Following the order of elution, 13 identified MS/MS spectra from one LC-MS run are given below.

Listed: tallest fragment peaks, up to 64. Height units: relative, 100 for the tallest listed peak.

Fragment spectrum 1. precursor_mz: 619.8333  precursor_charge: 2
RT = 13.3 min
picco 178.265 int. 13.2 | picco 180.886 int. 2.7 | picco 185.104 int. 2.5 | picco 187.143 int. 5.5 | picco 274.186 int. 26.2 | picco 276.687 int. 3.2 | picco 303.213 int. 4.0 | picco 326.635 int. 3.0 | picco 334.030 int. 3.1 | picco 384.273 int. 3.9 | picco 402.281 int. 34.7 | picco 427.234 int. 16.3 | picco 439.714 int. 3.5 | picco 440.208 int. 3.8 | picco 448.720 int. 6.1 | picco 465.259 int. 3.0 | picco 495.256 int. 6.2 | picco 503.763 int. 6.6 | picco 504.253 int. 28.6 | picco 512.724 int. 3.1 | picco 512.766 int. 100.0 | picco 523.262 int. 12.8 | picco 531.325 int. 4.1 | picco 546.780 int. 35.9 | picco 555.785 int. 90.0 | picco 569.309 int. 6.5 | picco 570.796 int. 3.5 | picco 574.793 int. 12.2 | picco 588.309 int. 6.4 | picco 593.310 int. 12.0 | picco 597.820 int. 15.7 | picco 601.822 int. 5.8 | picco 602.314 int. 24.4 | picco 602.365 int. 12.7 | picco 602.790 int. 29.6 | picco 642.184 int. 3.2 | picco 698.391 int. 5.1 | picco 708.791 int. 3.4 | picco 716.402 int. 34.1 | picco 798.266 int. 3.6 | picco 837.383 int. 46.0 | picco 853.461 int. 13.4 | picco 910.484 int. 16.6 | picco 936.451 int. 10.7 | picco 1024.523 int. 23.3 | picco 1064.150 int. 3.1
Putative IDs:
#1 TINGHNAEVRK: 0.99
Elemental formula: C51H87N19O17; Bond coverage: 10 of 10
Fragment matches: a2+ at 187.143, y2+ at 303.213, y3-H2O+ at 384.273, y3+ at 402.281, y7++ at 427.234, y9-H2O++ at 503.763, y9-NH3++ at 504.253, y9++ at 512.766, b5+ at 523.262, y4+ at 531.325, b10++ at 546.780, y10++ at 569.309, y5+ at 602.365, y6-H2O+ at 698.391, y6+ at 716.402, b8+ at 837.383, y7+ at 853.461, y8+ at 910.484, b9+ at 936.451, y9+ at 1024.523

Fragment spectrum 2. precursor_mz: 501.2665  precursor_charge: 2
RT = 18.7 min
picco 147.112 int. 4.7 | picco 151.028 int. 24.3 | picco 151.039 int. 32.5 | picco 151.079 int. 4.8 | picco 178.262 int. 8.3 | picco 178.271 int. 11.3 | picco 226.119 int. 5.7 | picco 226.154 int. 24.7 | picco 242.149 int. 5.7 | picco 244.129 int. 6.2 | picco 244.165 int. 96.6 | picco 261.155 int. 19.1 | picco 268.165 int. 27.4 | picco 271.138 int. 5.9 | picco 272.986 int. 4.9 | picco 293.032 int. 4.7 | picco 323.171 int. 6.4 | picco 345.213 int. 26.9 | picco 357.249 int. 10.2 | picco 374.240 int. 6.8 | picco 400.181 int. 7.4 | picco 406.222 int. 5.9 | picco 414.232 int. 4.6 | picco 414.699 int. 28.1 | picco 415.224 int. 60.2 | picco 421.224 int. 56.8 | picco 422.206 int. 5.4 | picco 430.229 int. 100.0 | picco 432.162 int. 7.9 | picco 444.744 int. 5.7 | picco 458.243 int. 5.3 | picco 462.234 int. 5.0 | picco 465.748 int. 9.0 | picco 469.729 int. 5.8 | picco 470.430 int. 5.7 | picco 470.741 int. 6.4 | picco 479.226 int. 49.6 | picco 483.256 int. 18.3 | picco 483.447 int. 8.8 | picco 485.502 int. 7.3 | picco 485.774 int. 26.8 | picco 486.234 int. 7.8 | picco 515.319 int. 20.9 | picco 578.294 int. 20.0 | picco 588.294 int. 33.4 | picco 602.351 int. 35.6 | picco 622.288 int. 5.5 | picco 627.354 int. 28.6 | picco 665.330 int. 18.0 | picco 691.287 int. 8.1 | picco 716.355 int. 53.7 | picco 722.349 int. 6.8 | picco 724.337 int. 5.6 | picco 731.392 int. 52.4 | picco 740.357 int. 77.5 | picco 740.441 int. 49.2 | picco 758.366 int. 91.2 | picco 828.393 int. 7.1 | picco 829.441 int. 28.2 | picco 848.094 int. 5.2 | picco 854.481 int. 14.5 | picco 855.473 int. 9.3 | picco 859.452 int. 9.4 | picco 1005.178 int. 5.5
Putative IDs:
#1 AAQESGTIPK: 0.99
Elemental formula: C42H72N12O16; Bond coverage: 8 of 9
Fragment matches: y1+ at 147.112, y2-H2O+ at 226.154, y2+ at 244.165, b3+ at 271.138, y3+ at 357.249, b4+ at 400.181, y8-H2O++ at 421.224, y8++ at 430.229, y9++ at 465.748, y5+ at 515.319, y6+ at 602.351, y7+ at 731.392, b8-H2O+ at 740.357, b8+ at 758.366, y8+ at 859.452
Probably mixed in: ATYSVGM[Oxidation]QK/2 at m/z 500.74, with y3+ at 422.206, y4+ at 479.226, y5+ at 578.294, y6+ at 665.330, y7+ at 828.393

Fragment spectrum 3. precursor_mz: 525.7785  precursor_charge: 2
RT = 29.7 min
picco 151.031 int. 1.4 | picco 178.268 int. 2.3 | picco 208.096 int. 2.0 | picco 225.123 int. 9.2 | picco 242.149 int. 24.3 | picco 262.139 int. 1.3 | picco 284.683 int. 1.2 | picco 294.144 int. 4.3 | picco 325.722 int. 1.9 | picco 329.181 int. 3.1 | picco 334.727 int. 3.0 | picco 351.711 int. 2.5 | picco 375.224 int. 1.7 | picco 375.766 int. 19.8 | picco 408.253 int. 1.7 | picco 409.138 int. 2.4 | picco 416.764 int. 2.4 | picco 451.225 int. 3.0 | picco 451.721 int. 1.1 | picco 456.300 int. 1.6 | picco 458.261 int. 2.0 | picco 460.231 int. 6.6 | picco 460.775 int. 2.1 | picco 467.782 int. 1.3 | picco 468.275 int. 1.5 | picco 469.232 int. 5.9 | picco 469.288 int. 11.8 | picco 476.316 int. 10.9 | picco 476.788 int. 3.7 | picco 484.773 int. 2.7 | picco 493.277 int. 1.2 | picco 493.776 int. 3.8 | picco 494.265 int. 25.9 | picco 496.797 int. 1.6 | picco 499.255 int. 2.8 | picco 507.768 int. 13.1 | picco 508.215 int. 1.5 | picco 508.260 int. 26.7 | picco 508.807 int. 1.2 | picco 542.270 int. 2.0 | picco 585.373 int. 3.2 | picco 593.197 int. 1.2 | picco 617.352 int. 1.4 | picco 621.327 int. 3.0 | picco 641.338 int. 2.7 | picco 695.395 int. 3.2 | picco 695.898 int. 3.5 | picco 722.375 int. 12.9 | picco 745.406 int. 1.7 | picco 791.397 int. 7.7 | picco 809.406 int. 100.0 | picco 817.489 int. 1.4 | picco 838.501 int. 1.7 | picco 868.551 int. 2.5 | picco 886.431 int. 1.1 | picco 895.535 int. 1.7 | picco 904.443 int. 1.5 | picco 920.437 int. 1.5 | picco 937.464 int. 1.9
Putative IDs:
#1 IQSTVM[Oxidation]LDK: 0.99
Elemental formula: C44H79N11O16S; Bond coverage: 7 of 8
Fragment matches: b2-NH3+ at 225.123, b2+ at 242.149, y2+ at 262.139, b3+ at 329.181, y3+ at 375.224, y4-CH4SO+ at 458.261, y8-H2O++ at 460.231, y8++ at 469.232, precursor-CH4SO++ at 493.776, y5+ at 621.327, y6+ at 722.375, y7-CH4SO+ at 745.406, y7-H2O+ at 791.397, y7+ at 809.406, b8-H2O+ at 886.431, b8+ at 904.443, y8-NH3+ at 920.437, y8+ at 937.464

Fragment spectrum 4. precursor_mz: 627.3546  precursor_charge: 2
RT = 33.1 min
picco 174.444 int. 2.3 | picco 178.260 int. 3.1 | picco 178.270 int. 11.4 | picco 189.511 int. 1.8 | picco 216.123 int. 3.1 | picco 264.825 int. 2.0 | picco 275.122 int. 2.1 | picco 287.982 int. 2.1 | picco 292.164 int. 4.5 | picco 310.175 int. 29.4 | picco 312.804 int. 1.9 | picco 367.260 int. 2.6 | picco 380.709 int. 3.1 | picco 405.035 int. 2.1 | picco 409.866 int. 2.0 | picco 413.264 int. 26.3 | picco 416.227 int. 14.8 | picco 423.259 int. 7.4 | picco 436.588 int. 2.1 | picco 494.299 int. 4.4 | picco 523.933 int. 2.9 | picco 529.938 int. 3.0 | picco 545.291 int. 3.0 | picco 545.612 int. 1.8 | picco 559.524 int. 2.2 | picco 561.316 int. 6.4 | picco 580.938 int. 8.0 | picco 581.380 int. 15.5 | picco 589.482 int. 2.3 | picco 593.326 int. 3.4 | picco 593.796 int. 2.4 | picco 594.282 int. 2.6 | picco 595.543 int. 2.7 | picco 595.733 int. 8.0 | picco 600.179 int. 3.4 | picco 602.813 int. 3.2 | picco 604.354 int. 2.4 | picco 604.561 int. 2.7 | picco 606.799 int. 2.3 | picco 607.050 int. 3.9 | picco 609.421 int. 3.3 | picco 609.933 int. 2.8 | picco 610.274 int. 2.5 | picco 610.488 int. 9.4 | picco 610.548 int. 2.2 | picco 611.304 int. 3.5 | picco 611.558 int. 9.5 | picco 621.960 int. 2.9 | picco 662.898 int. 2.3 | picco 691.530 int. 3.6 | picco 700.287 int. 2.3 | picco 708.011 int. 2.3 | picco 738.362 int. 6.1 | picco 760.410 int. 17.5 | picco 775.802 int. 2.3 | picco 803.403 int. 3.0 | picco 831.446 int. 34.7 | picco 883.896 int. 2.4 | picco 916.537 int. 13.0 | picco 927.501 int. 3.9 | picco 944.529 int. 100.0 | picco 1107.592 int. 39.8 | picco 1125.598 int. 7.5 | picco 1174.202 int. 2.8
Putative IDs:
#1 RLYQAQALYK: 0.95
Elemental formula: C58H92N16O15; Bond coverage: 5 of 9
Fragment matches: y2-H2O+ at 292.164, y2+ at 310.175, b6++ at 380.709, b7++ at 416.227, y3+ at 423.259, y4+ at 494.299, b9-H2O++ at 545.291, b4+ at 561.316, b6+ at 760.410, b7+ at 831.446, a8+ at 916.537, b8-NH3+ at 927.501, b8+ at 944.529, b9+ at 1107.592

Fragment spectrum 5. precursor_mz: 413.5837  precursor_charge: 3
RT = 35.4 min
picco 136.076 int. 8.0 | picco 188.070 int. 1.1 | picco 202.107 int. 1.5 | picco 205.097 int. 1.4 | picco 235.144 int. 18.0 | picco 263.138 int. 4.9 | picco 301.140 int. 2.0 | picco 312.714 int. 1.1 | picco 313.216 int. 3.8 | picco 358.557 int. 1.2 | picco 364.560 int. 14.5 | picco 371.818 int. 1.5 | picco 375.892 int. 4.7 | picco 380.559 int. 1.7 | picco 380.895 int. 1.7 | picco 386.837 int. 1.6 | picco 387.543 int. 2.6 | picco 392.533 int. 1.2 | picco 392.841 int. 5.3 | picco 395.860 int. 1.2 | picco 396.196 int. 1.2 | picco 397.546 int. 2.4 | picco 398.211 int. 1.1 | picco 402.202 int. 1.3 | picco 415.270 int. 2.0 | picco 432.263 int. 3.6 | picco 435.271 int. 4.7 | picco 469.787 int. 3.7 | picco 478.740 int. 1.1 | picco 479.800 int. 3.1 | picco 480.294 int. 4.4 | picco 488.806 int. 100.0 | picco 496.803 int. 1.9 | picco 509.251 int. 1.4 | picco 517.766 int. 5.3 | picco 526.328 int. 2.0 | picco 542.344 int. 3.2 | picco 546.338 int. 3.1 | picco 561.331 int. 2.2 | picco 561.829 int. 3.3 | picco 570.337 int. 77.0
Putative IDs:
#1 VYIRGSKIRF: 0.90
Elemental formula: C58H95N17O13; Bond coverage: 4 of 9
Fragment matches: immonium Y at 136.076, a2+ at 235.144, b2+ at 263.138, y9+++ at 380.559, y9+++ isotope at 380.895, y7++ at 432.263, y3+ at 435.271, y8-H2O++ at 479.800, y8-NH3++ at 480.294, y8++ at 488.806, y4-NH3+ at 546.338, y9-H2O++ at 561.331, y9-NH3++ at 561.829, y9++ at 570.337

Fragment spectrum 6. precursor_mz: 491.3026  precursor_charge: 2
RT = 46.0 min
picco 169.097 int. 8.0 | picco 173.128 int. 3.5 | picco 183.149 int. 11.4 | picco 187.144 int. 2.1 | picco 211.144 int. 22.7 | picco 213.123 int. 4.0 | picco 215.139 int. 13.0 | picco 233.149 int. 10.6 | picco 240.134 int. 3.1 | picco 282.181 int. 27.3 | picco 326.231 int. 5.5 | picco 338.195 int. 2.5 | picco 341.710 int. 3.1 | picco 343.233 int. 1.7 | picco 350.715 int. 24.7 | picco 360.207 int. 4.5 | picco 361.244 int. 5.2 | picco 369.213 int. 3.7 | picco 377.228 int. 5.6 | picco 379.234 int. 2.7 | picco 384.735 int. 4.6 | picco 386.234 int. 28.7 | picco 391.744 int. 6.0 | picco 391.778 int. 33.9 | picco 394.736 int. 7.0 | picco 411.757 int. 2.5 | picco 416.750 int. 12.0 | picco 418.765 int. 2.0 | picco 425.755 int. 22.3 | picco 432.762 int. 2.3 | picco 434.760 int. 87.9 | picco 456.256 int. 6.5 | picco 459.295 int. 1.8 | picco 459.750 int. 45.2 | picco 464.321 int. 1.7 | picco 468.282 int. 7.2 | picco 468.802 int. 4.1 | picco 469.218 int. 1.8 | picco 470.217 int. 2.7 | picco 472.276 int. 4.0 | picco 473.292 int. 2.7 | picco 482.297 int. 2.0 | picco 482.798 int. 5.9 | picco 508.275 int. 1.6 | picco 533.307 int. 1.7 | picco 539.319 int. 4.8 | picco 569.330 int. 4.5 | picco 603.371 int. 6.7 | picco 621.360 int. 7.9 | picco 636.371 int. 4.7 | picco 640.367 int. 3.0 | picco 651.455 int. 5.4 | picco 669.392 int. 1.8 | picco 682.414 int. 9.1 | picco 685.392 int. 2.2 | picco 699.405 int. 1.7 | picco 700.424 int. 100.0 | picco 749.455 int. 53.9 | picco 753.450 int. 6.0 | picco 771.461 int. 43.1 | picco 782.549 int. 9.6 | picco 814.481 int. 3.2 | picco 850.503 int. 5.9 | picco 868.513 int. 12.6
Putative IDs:
#1 LPAPIEKTI: 0.99
Elemental formula: C46H80N10O13; Bond coverage: 7 of 8
Fragment matches: internal PA at 169.097, a2+ at 183.149, b2+ at 211.144, y2-H2O+ at 215.139, y2+ at 233.149, b3+ at 282.181, y6-H2O++ at 341.710, y3-H2O+ at 343.233, y6++ at 350.715, y3+ at 361.244, y7-H2O++ at 377.228, b4+ at 379.234, y7++ at 386.234, b8-H2O++ at 416.750, b8++ at 425.755, y8++ at 434.760, internal PIEK at 468.282, y4-H2O+ at 472.276, precursor-H2O++ at 482.297, internal PAPIE at 508.275, internal PIEKT at 569.330, y5+ at 603.371, b6+ at 621.360, internal PAPIEK at 636.371, y6-H2O+ at 682.414, y6+ at 700.424, b7+ at 749.455, y7-H2O+ at 753.450, y7+ at 771.461, b8+ at 850.503, y8+ at 868.513

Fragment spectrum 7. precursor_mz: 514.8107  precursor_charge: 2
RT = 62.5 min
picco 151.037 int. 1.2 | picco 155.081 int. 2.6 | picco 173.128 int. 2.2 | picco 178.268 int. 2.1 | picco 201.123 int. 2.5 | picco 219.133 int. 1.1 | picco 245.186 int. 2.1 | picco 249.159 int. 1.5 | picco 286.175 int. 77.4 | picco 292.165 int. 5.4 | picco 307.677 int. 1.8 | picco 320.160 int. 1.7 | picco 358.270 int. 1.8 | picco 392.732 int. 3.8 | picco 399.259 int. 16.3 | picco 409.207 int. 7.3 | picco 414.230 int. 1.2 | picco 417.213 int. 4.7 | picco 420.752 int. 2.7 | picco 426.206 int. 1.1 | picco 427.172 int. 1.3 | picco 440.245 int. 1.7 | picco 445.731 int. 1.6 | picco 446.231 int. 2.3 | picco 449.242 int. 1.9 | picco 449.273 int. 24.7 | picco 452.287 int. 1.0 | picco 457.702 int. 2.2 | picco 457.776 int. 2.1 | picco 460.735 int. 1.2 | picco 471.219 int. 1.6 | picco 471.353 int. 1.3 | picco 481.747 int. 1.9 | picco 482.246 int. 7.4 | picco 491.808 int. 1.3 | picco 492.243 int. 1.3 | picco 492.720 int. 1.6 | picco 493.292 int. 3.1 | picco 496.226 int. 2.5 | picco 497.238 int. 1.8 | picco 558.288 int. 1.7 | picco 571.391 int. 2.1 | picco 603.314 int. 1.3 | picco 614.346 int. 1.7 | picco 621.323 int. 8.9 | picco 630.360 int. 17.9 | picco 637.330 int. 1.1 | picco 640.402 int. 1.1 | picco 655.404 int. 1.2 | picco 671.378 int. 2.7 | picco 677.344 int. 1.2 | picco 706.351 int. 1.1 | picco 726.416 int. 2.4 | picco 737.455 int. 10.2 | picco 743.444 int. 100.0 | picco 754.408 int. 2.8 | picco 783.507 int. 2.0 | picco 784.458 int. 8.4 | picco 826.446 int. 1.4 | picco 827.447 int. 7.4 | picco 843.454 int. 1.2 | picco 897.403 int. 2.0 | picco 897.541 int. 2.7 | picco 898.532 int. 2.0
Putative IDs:
#1 KYPQLLPGI: 0.98
Elemental formula: C50H81N11O12; Bond coverage: 5 of 8
Fragment matches: internal PG at 155.081, y3+ at 286.175, b2+ at 292.165, y4+ at 399.259, b7++ at 420.752, internal PQLL at 452.287, b5+ at 630.360, y6+ at 640.402, b6-NH3+ at 726.416, y7+ at 737.455, b6+ at 743.444

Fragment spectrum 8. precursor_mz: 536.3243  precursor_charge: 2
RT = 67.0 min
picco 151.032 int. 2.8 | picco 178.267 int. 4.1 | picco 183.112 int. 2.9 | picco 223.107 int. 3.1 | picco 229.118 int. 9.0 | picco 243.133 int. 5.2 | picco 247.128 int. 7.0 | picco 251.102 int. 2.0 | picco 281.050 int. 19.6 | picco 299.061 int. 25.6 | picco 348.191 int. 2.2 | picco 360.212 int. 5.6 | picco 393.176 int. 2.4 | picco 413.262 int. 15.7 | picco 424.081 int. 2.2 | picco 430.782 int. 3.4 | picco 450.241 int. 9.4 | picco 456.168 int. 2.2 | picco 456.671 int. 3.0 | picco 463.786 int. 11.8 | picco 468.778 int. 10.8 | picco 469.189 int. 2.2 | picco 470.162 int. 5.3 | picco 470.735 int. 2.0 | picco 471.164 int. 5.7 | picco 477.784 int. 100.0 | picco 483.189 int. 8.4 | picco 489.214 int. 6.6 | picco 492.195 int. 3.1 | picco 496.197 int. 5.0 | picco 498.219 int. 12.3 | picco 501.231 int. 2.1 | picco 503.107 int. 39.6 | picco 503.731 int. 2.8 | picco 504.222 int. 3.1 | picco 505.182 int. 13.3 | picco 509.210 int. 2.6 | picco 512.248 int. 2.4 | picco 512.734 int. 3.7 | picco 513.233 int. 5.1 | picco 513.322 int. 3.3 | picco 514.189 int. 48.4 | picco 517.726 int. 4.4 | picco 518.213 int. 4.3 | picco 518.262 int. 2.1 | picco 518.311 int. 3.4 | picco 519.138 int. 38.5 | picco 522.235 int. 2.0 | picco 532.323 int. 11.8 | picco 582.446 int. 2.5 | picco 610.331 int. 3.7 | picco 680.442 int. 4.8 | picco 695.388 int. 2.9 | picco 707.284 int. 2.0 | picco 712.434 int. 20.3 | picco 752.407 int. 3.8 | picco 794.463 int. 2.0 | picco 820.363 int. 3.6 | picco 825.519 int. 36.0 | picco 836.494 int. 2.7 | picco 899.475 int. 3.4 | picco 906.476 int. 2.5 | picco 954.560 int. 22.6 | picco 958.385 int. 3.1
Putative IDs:
#1 RILTDILEV: 0.90
Elemental formula: C48H86N12O15; Bond coverage: 3 of 8
Fragment matches: y2-H2O+ at 229.118, y2+ at 247.128, y3+ at 360.212, b7++ at 413.262, b8-H2O++ at 468.778, b8++ at 477.784, b6+ at 712.434, b7+ at 825.519, b8+ at 954.560

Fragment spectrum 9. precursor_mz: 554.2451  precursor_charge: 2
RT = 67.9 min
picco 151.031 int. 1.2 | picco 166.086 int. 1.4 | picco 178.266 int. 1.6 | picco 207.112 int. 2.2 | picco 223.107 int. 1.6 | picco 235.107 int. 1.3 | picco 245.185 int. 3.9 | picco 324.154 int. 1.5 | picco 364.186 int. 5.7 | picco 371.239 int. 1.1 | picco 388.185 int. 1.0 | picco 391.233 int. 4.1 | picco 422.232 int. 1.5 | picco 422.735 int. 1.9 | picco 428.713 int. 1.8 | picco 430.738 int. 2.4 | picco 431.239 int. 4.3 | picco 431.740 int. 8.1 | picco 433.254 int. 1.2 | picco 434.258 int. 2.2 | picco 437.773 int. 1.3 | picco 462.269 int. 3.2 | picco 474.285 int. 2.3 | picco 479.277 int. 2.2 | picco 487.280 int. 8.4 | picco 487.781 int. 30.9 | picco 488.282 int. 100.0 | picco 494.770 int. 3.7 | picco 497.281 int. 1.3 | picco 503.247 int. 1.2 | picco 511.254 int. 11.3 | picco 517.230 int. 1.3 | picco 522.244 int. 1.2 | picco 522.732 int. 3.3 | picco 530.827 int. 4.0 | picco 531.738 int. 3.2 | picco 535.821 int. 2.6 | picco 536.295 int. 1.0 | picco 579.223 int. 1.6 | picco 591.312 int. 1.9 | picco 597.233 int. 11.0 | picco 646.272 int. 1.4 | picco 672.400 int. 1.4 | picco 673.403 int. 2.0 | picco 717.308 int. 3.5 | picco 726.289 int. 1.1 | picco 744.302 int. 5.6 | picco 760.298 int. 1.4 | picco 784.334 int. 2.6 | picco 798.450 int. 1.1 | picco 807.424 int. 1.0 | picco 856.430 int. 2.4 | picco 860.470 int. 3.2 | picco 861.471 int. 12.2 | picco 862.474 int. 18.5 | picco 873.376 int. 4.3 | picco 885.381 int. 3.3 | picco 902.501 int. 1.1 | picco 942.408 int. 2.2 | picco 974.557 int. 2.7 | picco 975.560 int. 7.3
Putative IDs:
#1 GYM[Oxidation]TQFPTF: 0.90
Elemental formula: C52H70N10O15S; Bond coverage: 3 of 8
Fragment matches: y1+ at 166.086, y3+ at 364.186, y4+ at 511.254, precursor-CH4SO++ at 522.244, b5-H2O+ at 579.223, b5+ at 597.233, b6-H2O+ at 726.289, b6+ at 744.302, b8+ at 942.408

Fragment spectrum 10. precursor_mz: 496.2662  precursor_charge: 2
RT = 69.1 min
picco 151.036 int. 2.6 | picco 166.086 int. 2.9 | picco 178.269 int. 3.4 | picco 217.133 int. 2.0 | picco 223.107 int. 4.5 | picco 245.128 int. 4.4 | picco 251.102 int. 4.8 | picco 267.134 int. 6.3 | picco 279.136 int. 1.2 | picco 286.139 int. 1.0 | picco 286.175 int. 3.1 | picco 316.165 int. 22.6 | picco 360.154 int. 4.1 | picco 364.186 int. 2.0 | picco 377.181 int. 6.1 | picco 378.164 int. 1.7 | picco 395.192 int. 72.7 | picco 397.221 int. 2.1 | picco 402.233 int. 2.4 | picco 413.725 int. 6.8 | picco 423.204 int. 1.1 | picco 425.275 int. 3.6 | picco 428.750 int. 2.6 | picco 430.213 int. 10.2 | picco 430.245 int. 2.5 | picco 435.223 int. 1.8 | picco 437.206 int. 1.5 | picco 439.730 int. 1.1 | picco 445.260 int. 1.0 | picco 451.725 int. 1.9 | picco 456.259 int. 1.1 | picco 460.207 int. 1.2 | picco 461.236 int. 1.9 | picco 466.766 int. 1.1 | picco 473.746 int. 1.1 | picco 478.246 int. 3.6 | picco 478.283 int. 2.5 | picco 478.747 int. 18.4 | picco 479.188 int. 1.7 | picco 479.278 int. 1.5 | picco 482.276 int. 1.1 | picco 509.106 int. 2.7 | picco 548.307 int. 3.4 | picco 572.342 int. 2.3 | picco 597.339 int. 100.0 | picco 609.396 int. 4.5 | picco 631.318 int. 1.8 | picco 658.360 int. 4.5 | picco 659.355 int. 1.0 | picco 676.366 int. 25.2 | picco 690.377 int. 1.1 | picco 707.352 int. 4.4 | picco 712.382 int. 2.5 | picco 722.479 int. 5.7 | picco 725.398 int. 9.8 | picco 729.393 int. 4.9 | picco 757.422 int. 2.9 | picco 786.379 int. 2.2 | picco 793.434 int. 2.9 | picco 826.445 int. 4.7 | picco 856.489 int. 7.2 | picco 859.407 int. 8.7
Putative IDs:
#1 PFAPAIQTF: 0.99
Elemental formula: C49H70N10O12; Bond coverage: 5 of 8
Fragment matches: y1+ at 166.086, a2+ at 217.133, b2+ at 245.128, y2+ at 267.134, b3+ at 316.165, y3-H2O+ at 377.181, y3-NH3+ at 378.164, y3+ at 395.192, b6+ at 597.339, y6-H2O+ at 658.360, y6+ at 676.366, b7+ at 725.398, y7-H2O+ at 729.393, b8+ at 826.445

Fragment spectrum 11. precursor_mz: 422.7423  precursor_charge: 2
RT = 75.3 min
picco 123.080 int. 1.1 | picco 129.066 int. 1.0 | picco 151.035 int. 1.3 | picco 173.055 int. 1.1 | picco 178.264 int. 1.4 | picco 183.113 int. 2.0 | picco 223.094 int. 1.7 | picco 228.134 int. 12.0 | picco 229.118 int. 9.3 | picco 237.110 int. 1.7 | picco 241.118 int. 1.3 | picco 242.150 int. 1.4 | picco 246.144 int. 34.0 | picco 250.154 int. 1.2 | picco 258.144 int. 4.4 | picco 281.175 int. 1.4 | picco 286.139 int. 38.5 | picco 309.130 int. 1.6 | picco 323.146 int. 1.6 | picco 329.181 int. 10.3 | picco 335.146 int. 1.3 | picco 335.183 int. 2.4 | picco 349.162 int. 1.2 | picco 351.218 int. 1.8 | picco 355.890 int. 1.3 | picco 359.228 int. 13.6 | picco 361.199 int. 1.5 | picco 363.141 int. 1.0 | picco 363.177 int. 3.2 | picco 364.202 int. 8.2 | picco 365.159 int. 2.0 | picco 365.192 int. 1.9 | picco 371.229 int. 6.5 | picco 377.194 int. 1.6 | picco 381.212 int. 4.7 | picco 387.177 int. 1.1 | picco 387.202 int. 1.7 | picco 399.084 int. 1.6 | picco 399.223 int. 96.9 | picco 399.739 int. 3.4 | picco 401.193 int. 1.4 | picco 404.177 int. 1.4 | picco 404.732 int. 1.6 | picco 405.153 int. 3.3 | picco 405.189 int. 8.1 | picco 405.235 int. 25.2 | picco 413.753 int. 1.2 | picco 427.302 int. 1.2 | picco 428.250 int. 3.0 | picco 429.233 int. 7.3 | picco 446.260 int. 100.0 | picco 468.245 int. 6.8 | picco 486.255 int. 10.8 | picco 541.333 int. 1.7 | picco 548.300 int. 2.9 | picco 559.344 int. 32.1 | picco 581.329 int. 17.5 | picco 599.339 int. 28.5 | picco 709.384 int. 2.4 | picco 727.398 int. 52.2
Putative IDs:
#1 DGLISLQV: 0.95
Elemental formula: C37H65N9O13; Bond coverage: 6 of 7
Fragment matches: b2+ at 173.055, y2-H2O+ at 228.134, y2-NH3+ at 229.118, internal LQ at 242.150, y2+ at 246.144, a3+ at 258.144, b3+ at 286.139, internal SLQ at 329.181, y3+ at 359.228, a4+ at 371.229, b4-H2O+ at 381.212, b4+ at 399.223, y4-H2O+ at 428.250, y4-NH3+ at 429.233, y4+ at 446.260, b5-H2O+ at 468.245, b5+ at 486.255, y5-H2O+ at 541.333, y5+ at 559.344, b6-H2O+ at 581.329, b6+ at 599.339, b7-H2O+ at 709.384, b7+ at 727.398

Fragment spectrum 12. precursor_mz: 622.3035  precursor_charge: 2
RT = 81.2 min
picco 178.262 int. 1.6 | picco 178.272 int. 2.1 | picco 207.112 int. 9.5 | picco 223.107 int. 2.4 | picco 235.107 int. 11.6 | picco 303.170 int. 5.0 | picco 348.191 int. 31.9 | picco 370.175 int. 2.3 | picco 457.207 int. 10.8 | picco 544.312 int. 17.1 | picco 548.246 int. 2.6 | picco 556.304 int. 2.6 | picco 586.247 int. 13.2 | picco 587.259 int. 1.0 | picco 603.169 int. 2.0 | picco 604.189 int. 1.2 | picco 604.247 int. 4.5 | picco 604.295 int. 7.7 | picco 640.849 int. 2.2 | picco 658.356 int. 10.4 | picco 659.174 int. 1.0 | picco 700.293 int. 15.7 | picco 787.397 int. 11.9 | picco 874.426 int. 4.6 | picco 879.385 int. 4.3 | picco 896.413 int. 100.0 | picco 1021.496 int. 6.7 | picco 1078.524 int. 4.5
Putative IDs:
#1 AYLPVNESFGF: 0.99
Elemental formula: C60H82N12O17; Bond coverage: 8 of 10
Fragment matches: a2+ at 207.112, y2+ at 223.107, b2+ at 235.107, b3+ at 348.191, y3+ at 370.175, y4+ at 457.207, b5+ at 544.312, y5+ at 586.247, b6+ at 658.356, y6+ at 700.293, b7+ at 787.397, b8+ at 874.426, y8-NH3+ at 879.385, y8+ at 896.413, b9+ at 1021.496, b10+ at 1078.524

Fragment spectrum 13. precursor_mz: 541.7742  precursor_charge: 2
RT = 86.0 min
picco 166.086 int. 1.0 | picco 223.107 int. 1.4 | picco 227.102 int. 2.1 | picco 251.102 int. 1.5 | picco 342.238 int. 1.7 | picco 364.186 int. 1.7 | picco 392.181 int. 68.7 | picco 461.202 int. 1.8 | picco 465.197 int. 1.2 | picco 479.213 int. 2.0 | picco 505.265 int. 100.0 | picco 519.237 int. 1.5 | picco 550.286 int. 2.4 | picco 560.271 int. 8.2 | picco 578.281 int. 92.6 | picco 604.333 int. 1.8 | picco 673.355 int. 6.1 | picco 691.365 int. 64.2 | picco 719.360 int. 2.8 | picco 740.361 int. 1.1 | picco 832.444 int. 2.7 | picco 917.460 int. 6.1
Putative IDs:
#1 SYIDVLPEF: 0.99
Elemental formula: C52H75N9O16; Bond coverage: 6 of 8
Fragment matches: y1+ at 166.086, a2+ at 223.107, internal PE at 227.102, b2+ at 251.102, b3+ at 364.186, y3+ at 392.181, b4-H2O+ at 461.202, b4+ at 479.213, y4+ at 505.265, a5+ at 550.286, b5-H2O+ at 560.271, b5+ at 578.281, y5+ at 604.333, b6-H2O+ at 673.355, b6+ at 691.365, y6+ at 719.360, y7+ at 832.444, b8+ at 917.460

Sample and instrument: In terms of species, the sample is from Homo sapiens. The sample: extract: HLA ligand immunoaffinity purification; method: Orbitrap Fusion Lumos DDA. Digestion enzyme: none used. Fragment ions were generated by CID.